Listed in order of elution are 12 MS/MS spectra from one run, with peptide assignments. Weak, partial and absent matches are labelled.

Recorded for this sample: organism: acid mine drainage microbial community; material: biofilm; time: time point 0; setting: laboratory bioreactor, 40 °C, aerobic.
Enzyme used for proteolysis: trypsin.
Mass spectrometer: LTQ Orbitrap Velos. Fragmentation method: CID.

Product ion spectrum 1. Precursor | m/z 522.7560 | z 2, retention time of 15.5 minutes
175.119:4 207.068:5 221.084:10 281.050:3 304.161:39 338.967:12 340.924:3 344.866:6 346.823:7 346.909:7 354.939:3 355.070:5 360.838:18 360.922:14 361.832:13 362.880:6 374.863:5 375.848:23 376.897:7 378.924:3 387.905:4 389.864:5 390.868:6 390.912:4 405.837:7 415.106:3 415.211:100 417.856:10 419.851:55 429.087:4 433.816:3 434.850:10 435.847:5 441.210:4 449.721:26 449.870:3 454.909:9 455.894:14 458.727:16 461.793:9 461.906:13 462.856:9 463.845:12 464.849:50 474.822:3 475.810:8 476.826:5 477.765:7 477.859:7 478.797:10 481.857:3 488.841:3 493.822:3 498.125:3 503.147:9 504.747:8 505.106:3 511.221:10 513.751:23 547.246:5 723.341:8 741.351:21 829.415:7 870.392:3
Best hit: AGSPGKNEER
Estimated probability: 60%
Alternative assignments: another sequence or form, 40%
Identified fragments: 175.119 y1 | 304.161 y2 | 547.246 y4 | 829.415 y7 | 415.211 y7++ | 458.727 y8++ | 741.351 b8 | 870.392 b9 | 449.721 y8-H2O++ | 723.341 b8-H2O | 513.751 precursor-H2O++

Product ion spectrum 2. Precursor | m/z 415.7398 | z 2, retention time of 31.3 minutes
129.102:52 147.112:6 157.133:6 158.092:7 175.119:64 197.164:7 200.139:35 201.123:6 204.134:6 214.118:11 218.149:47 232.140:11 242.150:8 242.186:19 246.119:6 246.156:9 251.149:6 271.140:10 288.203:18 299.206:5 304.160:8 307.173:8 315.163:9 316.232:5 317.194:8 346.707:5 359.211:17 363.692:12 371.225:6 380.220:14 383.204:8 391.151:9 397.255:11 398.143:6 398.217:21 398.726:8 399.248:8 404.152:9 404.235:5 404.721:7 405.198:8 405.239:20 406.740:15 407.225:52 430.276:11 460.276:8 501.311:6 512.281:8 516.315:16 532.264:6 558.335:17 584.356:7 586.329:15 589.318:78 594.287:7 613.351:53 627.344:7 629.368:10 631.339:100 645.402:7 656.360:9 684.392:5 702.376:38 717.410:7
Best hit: KADLEVR
Estimated probability: 50%
Alternative assignments: AKDVLER, 15%; another sequence or form, 35%
More than one peptide fits the precursor and some of the fragments.
Identified fragments (first sequence): 175.119 y1 | 516.315 y4 | 631.339 y5 | 702.376 y6 | 200.139 b2 | 315.163 b3 | 656.360 b6 | 158.092 y1-NH3 | 407.225 precursor-NH3++

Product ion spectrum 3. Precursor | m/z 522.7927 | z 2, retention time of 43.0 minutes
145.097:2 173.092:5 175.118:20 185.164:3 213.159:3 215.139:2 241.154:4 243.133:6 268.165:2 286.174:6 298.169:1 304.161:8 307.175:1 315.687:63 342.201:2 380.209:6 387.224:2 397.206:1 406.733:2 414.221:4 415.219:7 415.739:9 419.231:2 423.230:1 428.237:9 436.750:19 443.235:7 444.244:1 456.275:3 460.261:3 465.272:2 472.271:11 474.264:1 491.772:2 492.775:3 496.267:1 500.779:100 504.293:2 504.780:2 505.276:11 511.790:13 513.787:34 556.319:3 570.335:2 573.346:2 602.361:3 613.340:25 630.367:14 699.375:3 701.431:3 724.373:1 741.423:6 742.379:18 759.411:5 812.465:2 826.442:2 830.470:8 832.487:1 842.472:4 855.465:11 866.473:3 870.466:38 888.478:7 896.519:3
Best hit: TALEGLRER
Estimated probability: 99%
Mods: none | Calculated monoisotopic mass: 1043.5724 Da | Bond coverage: 8 of 8
Identified fragments: 175.118 y1 | 304.161 y2 | 460.261 y3 | 573.346 y4 | 630.367 y5 | 315.687 y5++ | 759.411 y6 | 380.209 y6++ | 436.750 y7++ | 472.271 y8++ | 173.092 b2 | 286.174 b3 | 415.219 b4 | 741.423 b7 | 870.466 b8 | 443.235 y3-NH3 | 556.319 y4-NH3 | 613.340 y5-NH3 | 307.175 y5-NH3++ | 742.379 y6-NH3 | 855.465 y7-NH3 | 428.237 y7-NH3++ | 268.165 b3-H2O | 397.206 b4-H2O | 145.097 a2 | 387.224 a4 | 842.472 a8 | 513.787 precursor-H2O++ | 215.139 int(LE-CO) | 243.133 int(LE)

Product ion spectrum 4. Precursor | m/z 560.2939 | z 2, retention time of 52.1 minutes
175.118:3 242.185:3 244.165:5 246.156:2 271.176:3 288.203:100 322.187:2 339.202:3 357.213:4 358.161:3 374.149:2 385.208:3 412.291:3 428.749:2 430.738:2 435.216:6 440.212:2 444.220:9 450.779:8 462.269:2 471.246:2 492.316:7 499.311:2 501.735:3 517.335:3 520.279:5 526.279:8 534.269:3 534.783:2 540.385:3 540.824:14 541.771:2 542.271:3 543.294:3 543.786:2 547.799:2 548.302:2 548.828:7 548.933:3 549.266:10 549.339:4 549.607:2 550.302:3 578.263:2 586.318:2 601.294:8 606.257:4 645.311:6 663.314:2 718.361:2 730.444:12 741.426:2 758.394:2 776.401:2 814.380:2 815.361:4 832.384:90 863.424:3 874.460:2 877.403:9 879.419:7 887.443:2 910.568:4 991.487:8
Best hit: unidentified

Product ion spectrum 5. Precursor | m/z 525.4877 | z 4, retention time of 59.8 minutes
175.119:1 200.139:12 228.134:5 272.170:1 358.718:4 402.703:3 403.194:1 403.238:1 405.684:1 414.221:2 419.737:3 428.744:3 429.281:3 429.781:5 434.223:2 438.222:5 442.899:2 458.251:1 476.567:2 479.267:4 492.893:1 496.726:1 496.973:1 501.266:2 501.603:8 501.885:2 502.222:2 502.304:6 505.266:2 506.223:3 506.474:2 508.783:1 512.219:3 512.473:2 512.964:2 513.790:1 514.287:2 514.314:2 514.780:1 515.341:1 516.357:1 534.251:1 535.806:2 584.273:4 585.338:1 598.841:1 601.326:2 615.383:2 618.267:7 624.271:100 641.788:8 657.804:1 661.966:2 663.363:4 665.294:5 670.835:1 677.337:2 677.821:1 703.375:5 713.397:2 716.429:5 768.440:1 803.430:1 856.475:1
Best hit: no confident match

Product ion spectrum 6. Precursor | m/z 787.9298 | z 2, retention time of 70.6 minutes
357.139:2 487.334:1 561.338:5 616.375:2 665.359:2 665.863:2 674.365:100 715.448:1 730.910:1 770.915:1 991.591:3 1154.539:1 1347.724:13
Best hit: QKETMLEVEARLK
Estimated probability: 90%
Mods: none | Calculated monoisotopic mass: 1573.8498 Da | Bond coverage: 3 of 12
Identified fragments: 487.334 y4 | 616.375 y5 | 715.448 y6

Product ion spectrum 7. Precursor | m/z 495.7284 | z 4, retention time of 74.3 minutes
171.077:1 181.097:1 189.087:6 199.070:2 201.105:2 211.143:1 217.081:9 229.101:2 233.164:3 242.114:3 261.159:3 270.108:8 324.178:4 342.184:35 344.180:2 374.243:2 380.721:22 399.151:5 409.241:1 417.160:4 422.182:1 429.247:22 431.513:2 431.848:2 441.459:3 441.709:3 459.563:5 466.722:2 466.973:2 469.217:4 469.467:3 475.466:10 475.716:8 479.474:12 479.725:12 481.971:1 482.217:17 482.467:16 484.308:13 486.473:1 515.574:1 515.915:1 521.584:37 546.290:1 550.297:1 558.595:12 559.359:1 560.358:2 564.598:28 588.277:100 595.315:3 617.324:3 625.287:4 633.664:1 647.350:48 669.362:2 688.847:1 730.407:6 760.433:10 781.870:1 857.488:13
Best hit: none found

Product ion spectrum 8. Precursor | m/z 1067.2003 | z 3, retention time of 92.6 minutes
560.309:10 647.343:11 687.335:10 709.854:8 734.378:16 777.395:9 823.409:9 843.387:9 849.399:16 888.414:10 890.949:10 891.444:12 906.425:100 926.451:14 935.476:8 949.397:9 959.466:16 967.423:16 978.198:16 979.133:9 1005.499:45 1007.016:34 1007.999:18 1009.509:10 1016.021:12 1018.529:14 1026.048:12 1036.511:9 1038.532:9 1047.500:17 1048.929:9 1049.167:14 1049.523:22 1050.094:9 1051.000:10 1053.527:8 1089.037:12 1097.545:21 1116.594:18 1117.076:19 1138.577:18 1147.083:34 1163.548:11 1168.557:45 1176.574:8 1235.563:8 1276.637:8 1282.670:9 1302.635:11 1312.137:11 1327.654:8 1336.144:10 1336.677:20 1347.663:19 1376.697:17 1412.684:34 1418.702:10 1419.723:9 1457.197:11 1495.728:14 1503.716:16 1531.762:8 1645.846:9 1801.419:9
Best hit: no reliable match

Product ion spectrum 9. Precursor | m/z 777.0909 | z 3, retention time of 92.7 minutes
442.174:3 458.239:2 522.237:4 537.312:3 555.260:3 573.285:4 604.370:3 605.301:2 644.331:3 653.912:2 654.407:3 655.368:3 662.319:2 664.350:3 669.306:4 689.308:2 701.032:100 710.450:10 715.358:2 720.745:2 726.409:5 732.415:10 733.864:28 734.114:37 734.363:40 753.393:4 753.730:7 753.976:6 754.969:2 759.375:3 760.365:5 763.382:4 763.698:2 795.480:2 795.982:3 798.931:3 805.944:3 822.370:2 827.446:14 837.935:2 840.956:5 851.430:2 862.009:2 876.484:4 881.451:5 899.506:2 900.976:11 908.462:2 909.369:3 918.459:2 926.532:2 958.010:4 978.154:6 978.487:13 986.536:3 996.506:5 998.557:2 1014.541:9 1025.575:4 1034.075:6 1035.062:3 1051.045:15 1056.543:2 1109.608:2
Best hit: no confident match

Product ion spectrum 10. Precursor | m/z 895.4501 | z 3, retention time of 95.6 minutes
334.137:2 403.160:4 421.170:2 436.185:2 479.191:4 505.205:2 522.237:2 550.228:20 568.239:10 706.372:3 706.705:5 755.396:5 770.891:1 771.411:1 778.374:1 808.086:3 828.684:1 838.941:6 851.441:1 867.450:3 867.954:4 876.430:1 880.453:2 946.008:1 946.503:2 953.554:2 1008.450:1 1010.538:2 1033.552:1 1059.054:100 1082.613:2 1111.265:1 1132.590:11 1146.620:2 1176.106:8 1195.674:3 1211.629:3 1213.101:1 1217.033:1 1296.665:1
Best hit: DFASFPEITPEYSFGVPIRDLQR
Estimated probability: 90%
Mods: none | Calculated monoisotopic mass: 2683.3282 Da | Bond coverage: 7 of 22
Identified fragments: 838.941 y14++ | 946.008 y16++ | 1010.538 y17++ | 1059.054 y18++ | 1132.590 y19++ | 1176.106 y20++ | 1211.629 y21++ | 808.086 y21+++ | 334.137 b3 | 421.170 b4 | 568.239 b5 | 880.453 y15-H2O++ | 403.160 b4-H2O | 550.228 b5-H2O | 946.503 y16++ isotope

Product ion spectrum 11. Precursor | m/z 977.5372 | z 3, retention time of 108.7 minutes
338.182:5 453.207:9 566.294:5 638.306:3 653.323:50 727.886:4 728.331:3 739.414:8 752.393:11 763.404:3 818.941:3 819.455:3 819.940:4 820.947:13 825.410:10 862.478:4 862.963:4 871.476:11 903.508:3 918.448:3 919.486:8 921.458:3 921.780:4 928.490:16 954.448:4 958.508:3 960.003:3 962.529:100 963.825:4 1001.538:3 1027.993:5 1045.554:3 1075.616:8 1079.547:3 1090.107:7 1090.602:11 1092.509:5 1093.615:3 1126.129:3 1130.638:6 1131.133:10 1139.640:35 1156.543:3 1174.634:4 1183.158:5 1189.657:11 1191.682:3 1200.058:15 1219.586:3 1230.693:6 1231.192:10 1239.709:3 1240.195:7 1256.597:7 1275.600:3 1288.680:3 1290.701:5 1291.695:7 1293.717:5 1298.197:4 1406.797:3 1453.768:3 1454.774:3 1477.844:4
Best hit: unknown

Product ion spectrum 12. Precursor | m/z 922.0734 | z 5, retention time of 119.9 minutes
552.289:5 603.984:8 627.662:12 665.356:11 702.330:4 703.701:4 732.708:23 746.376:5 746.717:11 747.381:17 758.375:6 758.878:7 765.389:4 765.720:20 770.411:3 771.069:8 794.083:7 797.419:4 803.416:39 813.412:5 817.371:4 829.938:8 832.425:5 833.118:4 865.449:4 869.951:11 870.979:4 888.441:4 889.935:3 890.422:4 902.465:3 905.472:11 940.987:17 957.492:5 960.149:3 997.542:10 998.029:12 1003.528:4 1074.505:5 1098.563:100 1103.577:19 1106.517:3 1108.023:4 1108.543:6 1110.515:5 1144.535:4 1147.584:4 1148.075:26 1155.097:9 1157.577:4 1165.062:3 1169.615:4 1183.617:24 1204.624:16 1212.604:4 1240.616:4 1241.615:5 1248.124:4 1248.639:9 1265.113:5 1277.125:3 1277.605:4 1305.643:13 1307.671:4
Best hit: unidentified